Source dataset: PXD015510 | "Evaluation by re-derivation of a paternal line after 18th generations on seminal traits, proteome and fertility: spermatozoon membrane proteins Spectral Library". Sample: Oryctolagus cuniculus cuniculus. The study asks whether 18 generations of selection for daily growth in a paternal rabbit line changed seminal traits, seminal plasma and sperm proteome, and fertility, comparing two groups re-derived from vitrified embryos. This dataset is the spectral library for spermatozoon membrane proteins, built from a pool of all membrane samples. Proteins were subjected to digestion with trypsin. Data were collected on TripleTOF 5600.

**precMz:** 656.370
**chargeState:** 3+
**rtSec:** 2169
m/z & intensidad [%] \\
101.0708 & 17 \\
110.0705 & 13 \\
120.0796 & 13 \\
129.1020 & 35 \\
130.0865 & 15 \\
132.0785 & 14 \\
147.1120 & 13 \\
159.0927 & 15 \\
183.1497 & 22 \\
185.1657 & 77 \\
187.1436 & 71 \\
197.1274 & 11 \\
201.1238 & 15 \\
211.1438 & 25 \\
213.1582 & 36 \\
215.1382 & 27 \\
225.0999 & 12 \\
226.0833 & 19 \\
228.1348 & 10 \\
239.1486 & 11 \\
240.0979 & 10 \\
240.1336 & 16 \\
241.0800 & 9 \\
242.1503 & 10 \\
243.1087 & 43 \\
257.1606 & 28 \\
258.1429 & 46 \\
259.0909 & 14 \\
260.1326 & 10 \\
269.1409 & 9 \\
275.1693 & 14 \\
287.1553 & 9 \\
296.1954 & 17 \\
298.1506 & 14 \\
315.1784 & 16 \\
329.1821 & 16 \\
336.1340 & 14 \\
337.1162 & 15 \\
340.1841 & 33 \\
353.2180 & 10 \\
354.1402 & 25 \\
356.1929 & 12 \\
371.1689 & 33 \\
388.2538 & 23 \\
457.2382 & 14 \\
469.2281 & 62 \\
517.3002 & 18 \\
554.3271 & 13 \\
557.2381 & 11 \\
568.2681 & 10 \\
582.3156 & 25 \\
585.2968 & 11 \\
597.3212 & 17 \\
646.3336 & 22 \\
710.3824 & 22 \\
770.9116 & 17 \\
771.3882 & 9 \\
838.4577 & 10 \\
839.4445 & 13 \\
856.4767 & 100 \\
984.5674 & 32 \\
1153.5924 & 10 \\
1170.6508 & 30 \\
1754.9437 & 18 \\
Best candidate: LVTINQQWKPIEELQK (confidence 0.99)
Elemental formula: C90H147N23O26
Calculated mass: 1966.0888 Da
Matched intensity: 55%
Bond coverage: 10 of 15
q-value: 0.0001
Source protein: Normal mucosa of esophagus-specific gene 1 protein (C17H15orf48, U3KN94)
Species: Oryctolagus cuniculus
Precursor neutral mass: 1966.088 Da
Fragment assignments:
* 147.1120 = y(1)
* 275.1693 = y(2)
* 388.2538 = y(3)
* 517.3002 = y(4)
* 646.3336 = y(5)
* 856.4767 = y(7)
* 984.5674 = y(8)
* 1170.6508 = y(9)
* 770.9116 = y(12)(2+)
* 1754.9437 = y(14)
* 213.1582 = b(2)
* 129.1020 = y(1)-H2O
* 130.0865 = y(1)-NH3
* 257.1606 = y(2)-H2O
* 258.1429 = y(2)-NH3
* 838.4577 = y(7)-H2O
* 839.4445 = y(7)-NH3
* 296.1954 = b(3)-H2O
* 185.1657 = a(2)
* 329.1821 = internal TIN
* 340.1841 = internal PIE
* 356.1929 = internal INQ
* 371.1689 = internal NQQ
* 457.2382 = internal TINQ
* 469.2281 = internal PIEE
* 101.0708 = imm Q
* 159.0927 = imm W